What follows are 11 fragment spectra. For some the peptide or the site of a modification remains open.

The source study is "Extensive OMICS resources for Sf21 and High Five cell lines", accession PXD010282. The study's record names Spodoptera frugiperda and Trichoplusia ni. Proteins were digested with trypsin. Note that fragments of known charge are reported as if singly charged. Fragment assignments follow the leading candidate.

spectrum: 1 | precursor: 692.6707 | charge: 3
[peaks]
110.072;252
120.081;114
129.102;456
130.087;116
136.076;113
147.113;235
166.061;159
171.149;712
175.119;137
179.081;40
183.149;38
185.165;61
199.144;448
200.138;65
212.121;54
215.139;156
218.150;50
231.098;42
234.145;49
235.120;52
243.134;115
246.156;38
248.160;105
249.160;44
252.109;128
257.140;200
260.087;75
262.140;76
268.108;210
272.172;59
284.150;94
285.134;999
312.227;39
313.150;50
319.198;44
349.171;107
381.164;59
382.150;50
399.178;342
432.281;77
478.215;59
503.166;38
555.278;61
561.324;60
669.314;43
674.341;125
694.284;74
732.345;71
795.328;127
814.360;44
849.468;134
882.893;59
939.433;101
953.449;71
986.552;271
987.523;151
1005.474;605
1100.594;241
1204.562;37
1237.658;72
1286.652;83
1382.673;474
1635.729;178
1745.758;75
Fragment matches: 129.102 is y1-H2O, 130.087 is y1-NH3, 147.113 is y1, 171.149 is a2, 199.144 is b2, 231.098 is y4-NH3^2, 260.087 is GDS internal, 262.140 is y2, 312.227 is b3, 349.171 is y3, 478.215 is y4, 694.284 is y6, 732.345 is y14^2, 882.893 is y17^2, 939.433 is y18^2, 1005.474 is y9, 1635.729 is y16
Candidates, best first:
* VVLEGDSGDAKPITSEESDK	99%

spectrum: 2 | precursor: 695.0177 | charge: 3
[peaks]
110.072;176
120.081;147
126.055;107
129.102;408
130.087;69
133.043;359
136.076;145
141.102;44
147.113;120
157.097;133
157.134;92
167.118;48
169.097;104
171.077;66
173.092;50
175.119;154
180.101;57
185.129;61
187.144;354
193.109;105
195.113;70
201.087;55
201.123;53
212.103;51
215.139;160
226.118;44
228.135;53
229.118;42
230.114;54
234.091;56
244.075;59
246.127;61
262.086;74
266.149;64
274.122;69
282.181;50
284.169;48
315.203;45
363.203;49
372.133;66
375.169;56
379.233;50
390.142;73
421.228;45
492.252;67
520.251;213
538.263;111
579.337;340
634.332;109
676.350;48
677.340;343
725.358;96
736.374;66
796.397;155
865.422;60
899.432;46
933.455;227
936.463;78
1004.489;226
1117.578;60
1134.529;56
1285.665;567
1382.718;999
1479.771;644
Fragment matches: 110.072 is imm H, 120.081 is imm F, 133.043 is imm C(cam), 141.102 is PA-CO internal, 157.134 is AI-CO internal, 167.118 is PP-CO internal, 169.097 is PA internal, 175.119 is y1, 185.129 is AI internal, 187.144 is a2, 195.113 is PP internal, 212.103 is TQ-H2O internal, 215.139 is b2, 226.118 is QP internal, 230.114 is TQ internal, 234.091 is C[+57.0215]T-CO internal, 244.075 is C[+57.0215]T-H2O internal, 246.127 is LC[+57.0215]-CO internal, 262.086 is C[+57.0215]T internal, 266.149 is PPA internal, 274.122 is LC[+57.0215] internal, 282.181 is PAI internal, 363.203 is y3, 372.133 is C[+57.0215]TQ-H2O internal, 375.169 is b3, 379.233 is PPAI internal, 390.142 is C[+57.0215]TQ internal, 634.332 is y12-H2O^2, 725.358 is y6, 796.397 is y7, 933.455 is y8, 1004.489 is y9, 1117.578 is y10, 1285.665 is y12, 1382.718 is y13, 1479.771 is y14
Candidates, best first:
* TLC[+57.0215]TQPPPAIAHAFSQTSR	99%

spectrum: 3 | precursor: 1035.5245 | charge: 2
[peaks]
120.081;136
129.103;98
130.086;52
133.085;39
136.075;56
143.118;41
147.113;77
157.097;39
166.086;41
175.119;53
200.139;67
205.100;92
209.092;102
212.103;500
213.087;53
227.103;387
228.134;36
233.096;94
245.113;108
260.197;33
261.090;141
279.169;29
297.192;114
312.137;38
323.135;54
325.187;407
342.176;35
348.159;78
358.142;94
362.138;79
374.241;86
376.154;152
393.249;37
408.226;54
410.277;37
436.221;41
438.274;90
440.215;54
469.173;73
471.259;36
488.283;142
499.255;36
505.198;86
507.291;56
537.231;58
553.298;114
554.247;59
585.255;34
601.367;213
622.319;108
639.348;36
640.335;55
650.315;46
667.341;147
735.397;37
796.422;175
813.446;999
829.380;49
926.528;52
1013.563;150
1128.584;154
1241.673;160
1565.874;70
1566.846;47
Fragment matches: 129.103 is y1-H2O, 130.086 is y1-NH3, 147.113 is y1, 200.139 is NI-CO internal, 205.100 is TM-CO internal, 212.103 is PN internal, 213.087 is PD internal, 227.103 is b2-H2O, 228.134 is NI internal, 233.096 is TM internal, 245.113 is b2, 260.197 is y2, 261.090 is ME internal, 325.187 is PNI internal, 342.176 is LNN internal, 348.159 is a3, 358.142 is b3-H2O, 362.138 is TME internal, 374.241 is y3, 376.154 is b3, 438.274 is PNIL internal, 440.215 is PDLN internal, 471.259 is y4-NH3, 488.283 is y4, 505.198 is b4, 507.291 is y9^2, 553.298 is PNILD internal, 601.367 is y5, 640.335 is PNILDS internal, 667.341 is PDLNNL internal, 796.422 is y7-NH3, 813.446 is y7, 829.380 is b7, 926.528 is y8, 1013.563 is y9, 1128.584 is y10, 1241.673 is y11
Candidates, best first:
* [+42.0106]-TTMEPNILDSIPDLNNLK	99%

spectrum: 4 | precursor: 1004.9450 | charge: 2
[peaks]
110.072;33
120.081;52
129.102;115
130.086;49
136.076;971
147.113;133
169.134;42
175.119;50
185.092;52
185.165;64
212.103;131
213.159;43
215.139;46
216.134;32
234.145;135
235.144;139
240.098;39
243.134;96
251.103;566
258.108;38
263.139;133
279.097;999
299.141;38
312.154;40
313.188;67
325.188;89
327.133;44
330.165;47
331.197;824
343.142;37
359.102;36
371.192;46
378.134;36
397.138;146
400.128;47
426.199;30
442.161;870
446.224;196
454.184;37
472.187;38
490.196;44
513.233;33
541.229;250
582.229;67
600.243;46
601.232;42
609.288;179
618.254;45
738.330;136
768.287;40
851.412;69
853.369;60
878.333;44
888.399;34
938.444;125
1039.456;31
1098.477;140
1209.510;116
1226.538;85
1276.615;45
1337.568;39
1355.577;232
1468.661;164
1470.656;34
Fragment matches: 129.102 is y1-H2O, 130.086 is y1-NH3, 136.076 is imm Y, 147.113 is y1, 185.092 is PS internal, 185.165 is VI-CO internal, 213.159 is VI internal, 215.139 is IE-CO internal, 216.134 is y2-H2O, 234.145 is y2, 235.144 is YV-CO internal, 240.098 is EQ-H2O internal, 243.134 is IE internal, 251.103 is a2, 258.108 is EQ internal, 263.139 is YV internal, 279.097 is b2, 299.141 is YY-CO internal, 312.154 is SLE-H2O internal, 313.188 is y3-H2O, 327.133 is YY internal, 330.165 is SLE internal, 331.197 is y3, 371.192 is IEQ internal, 426.199 is YYV internal, 442.161 is b3, 446.224 is y4, 490.196 is C[+57.0215]SLE internal, 513.233 is a4, 541.229 is b4, 609.288 is y5, 738.330 is y6, 851.412 is y7, 938.444 is y8, 1098.477 is y9, 1209.510 is y10-NH3, 1226.538 is y10, 1337.568 is y11-H2O, 1355.577 is y11, 1468.661 is y12
Candidates, best first:
* DYYVIEQC[+57.0215]SLEYDPSK	99%

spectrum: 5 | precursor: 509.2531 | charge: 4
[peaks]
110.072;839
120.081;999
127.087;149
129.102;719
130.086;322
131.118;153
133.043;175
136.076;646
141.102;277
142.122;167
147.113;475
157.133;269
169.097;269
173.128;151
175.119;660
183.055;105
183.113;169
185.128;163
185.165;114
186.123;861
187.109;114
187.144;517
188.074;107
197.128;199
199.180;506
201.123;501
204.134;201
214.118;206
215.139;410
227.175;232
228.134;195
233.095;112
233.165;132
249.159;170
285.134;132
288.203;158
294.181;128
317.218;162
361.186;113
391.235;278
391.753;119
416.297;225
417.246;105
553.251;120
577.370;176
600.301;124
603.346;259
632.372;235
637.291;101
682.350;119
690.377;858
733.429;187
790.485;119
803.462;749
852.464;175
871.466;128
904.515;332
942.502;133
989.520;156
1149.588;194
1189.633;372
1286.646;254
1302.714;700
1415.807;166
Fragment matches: 110.072 is imm H, 120.081 is imm F, 133.043 is imm C(cam), 175.119 is y1, 186.123 is a2, 214.118 is b2, 288.203 is y2, 416.297 is y3, 632.372 is y5, 1149.588 is y10, 1286.646 is y11
Candidates, best first:
* NVLC[+57.0215]NFHGMDLTTDKLR	99%

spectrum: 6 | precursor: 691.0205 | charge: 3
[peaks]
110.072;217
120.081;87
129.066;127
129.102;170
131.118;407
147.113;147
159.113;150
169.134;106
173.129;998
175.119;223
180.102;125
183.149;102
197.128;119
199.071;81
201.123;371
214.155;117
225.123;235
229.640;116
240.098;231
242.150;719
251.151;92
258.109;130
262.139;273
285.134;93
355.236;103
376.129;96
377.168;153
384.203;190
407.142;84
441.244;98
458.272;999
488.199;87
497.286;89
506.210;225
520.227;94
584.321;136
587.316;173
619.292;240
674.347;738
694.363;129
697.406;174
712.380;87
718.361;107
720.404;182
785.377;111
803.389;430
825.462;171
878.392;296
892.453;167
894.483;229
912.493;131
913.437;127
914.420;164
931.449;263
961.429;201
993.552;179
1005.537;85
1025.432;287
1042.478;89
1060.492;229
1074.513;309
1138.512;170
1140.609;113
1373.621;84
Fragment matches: 110.072 is imm H, 120.081 is imm F, 169.134 is PV-CO internal, 173.129 is a2, 175.119 is y1, 197.128 is PV internal, 201.123 is b2, 214.155 is LQ-CO internal, 229.640 is y4^2, 240.098 is EQ-H2O internal, 242.150 is LQ internal, 251.151 is HL internal, 258.109 is EQ internal, 285.134 is FH internal, 384.203 is VFH internal, 441.244 is y4-NH3, 458.272 is y4, 497.286 is VFHL internal, 584.321 is b5, 587.316 is y5, 674.347 is y6, 697.406 is b6, 785.377 is y7-H2O, 803.389 is y7, 825.462 is b7, 894.483 is b8-H2O, 912.493 is b8, 913.437 is y8-H2O, 914.420 is y8-NH3, 931.449 is y8, 993.552 is b9-H2O, 1042.478 is y9-H2O, 1060.492 is y9, 1140.609 is b10
Candidates, best first:
* TVVFHLQSVEQESEPVSR	99%

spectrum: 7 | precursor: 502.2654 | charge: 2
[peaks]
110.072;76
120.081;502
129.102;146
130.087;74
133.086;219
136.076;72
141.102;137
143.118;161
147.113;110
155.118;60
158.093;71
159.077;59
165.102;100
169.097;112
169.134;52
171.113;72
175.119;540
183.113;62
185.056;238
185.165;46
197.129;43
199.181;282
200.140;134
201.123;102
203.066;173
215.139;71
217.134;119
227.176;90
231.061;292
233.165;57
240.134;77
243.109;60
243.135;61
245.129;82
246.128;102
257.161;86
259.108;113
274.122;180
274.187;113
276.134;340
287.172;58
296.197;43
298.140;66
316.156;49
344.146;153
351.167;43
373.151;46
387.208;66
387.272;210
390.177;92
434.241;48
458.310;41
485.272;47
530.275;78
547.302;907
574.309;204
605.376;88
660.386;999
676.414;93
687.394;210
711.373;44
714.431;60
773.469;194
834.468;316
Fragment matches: 158.093 is y1-NH3, 175.119 is y1, 199.181 is II-CO internal, 203.066 is a2, 227.176 is II internal, 231.061 is b2, 246.128 is IC[+57.0215]-CO internal, 257.161 is y2-NH3, 274.122 is IC[+57.0215] internal, 274.187 is y2, 344.146 is b3, 387.208 is IIC[+57.0215] internal, 387.272 is y3, 530.275 is y4-NH3, 547.302 is y4, 660.386 is y5, 773.469 is y6
Candidates, best first:
* DDIIC[+57.0215]LVR	99%

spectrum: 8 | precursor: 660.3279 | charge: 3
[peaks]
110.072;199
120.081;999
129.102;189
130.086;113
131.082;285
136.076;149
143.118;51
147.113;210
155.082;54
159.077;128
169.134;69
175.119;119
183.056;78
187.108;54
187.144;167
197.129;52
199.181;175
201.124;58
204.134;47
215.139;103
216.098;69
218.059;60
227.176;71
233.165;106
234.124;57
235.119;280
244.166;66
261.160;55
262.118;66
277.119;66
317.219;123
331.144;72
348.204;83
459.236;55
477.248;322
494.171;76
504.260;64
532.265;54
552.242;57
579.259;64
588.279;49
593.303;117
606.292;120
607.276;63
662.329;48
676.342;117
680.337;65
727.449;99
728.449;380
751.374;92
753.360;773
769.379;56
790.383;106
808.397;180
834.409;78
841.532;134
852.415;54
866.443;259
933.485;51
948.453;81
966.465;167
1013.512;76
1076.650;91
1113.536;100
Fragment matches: 110.072 is imm H, 120.081 is imm F, 129.102 is y1-H2O, 130.086 is y1-NH3, 131.082 is a2, 147.113 is y1, 159.077 is b2, 201.124 is SL internal, 216.098 is TN internal, 218.059 is C[+57.0215]G internal, 233.165 is FI-CO internal, 234.124 is NF-CO internal, 261.160 is FI internal, 262.118 is NF internal, 277.119 is FE internal, 317.219 is y3, 331.144 is C[+57.0215]GI internal, 459.236 is y4-H2O, 477.248 is y4, 494.171 is FEC[+57.0215]G internal, 588.279 is y5-H2O, 593.303 is PSHSLA internal, 606.292 is y5, 662.329 is b7-H2O, 680.337 is b7, 751.374 is b8, 753.360 is y6, 834.409 is b9-H2O, 852.415 is b9, 866.443 is y7, 948.453 is b10-H2O, 966.465 is b10, 1013.512 is y8, 1113.536 is b11
Candidates, best first:
* SAPSHSLATNFIFEC[+57.0215]GIK	99%

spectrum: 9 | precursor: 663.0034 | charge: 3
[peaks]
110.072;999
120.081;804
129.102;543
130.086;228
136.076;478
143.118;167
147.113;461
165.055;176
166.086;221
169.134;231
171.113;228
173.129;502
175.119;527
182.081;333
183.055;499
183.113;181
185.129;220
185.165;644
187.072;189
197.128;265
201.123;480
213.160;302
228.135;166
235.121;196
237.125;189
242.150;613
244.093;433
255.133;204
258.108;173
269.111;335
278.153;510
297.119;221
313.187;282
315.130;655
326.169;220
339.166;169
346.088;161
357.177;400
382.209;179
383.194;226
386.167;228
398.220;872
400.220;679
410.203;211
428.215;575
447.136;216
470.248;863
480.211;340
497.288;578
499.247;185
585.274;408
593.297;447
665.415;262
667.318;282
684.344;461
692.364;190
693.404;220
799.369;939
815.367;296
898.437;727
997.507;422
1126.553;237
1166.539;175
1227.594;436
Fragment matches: 110.072 is imm H, 120.081 is imm F, 129.102 is y1-H2O, 130.086 is y1-NH3, 147.113 is y1, 278.153 is y2, 398.220 is b3, 480.211 is y4, 497.288 is b4, 593.297 is y5, 665.415 is a6, 692.364 is y6, 693.404 is b6, 1166.539 is y11
Candidates, best first:
* FLHVPVQSGSDQVLSDMK	99%

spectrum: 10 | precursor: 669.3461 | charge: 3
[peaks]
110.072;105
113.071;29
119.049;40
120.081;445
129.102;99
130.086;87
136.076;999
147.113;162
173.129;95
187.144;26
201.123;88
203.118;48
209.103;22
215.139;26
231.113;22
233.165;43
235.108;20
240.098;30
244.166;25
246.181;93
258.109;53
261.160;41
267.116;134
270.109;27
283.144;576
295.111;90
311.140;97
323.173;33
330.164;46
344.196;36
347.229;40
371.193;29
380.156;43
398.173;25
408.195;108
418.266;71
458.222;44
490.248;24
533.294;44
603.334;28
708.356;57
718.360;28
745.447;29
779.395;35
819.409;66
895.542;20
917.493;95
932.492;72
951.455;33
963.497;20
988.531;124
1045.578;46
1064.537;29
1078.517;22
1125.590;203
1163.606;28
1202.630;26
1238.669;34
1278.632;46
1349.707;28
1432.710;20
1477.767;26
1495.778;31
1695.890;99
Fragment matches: 110.072 is imm H, 120.081 is imm F, 129.102 is y1-H2O, 130.086 is y1-NH3, 136.076 is imm Y, 147.113 is y1, 201.123 is y4-NH3^2, 209.103 is HA internal, 235.108 is FS internal, 240.098 is EQ-H2O internal, 246.181 is y2, 258.109 is EQ internal, 283.144 is a2, 311.140 is b2, 330.164 is SLE internal, 347.229 is y3, 371.193 is LEQ internal, 380.156 is b3-H2O, 398.173 is b3, 418.266 is y4, 458.222 is SLEQ internal, 533.294 is y5, 745.447 is y7, 917.493 is y9, 988.531 is y10, 1125.590 is y11, 1238.669 is y12, 1349.707 is y13-NH3, 1477.767 is y14-H2O, 1495.778 is y14, 1695.890 is y16
Candidates, best first:
* YFSLEQLHAGDLVDATVK	99%

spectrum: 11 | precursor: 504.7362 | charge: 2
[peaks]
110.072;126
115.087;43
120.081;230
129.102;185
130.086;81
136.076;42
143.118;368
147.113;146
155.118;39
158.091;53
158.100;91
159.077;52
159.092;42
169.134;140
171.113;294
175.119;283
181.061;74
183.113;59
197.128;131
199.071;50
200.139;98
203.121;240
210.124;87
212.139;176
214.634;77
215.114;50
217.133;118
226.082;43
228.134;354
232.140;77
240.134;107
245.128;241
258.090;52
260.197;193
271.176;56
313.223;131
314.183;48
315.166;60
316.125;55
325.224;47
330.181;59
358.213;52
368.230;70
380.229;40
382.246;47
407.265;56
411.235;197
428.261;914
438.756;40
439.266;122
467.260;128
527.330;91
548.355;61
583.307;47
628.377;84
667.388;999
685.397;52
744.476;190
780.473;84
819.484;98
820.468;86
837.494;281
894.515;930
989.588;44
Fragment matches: 129.102 is y1-H2O, 130.086 is y1-NH3, 147.113 is y1, 159.092 is imm W, 203.121 is a2, 314.183 is y3-H2O, 315.166 is y3-NH3
Candidates, best first:
* MVEWMQGK	60%